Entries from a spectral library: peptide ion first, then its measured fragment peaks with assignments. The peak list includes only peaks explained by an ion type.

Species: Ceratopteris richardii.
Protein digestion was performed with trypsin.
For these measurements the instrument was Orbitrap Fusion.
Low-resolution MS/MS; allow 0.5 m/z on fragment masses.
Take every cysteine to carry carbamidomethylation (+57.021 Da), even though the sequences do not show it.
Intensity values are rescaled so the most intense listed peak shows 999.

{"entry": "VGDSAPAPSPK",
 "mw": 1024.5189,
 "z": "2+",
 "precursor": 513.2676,
 "peaks": {"313.0": [22, "y3-H2O"], "359.0": [48, "b4"], "412.0": [84, "b5-H2O"], "430.1": [425, "b5"], "431.1": [27, "b5 iso1"], "504.2": [243, "precursor-H2O++"], "505.0": [159, "precursor-NH3++"], "596.1": [999, "y6"], "597.2": [315, "y6 iso1"], "598.2": [85, "b7"], "667.2": [89, "y7"], "736.2": [40, "y8-H2O"], "926.3": [30, "y10"]}}
Confidence: 0.99

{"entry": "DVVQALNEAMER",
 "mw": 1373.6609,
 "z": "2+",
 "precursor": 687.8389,
 "peaks": {"467.4": [195, "y8++"], "506.2": [174, "y4"], "513.3": [434, "b5"], "531.1": [609, "y9++"], "580.8": [787, "y10++"], "626.3": [383, "b6"], "635.2": [309, "y5"], "678.5": [999, "precursor-H2O++"], "749.4": [416, "y6"], "750.5": [208, "y6 iso1"], "862.4": [633, "y7"], "933.5": [341, "y8"], "940.5": [348, "b9"], "1061.4": [168, "y9"], "1200.5": [185, "b11"]}}
Confidence: 0.99

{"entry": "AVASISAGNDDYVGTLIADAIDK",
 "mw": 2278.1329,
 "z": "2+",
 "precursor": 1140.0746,
 "peaks": {"632.5": [506, "y6"], "745.5": [373, "y7"], "886.5": [214, "b10"], "976.4": [260, "y19++"], "1016.6": [727, "y10"], "1017.5": [423, "y10 iso1"], "1055.3": [248, "y21++"], "1115.7": [665, "y11"], "1116.6": [373, "y11 iso1"], "1508.8": [534, "y14"], "1679.8": [999, "y16"], "1833.9": [532, "b19"], "1837.9": [742, "y18"]}}
Confidence: 0.99

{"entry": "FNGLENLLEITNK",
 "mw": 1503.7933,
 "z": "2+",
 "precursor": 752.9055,
 "peaks": {"362.1": [179, "y3"], "475.1": [157, "y4"], "561.0": [140, "b5"], "604.4": [372, "y5"], "717.5": [416, "y6"], "744.1": [999, "precursor-H2O++"], "944.4": [393, "y8"], "945.5": [163, "y8 iso1"], "1030.2": [145, "b9"], "1073.4": [460, "y9"], "1244.5": [192, "b11"]}}
Confidence: 0.99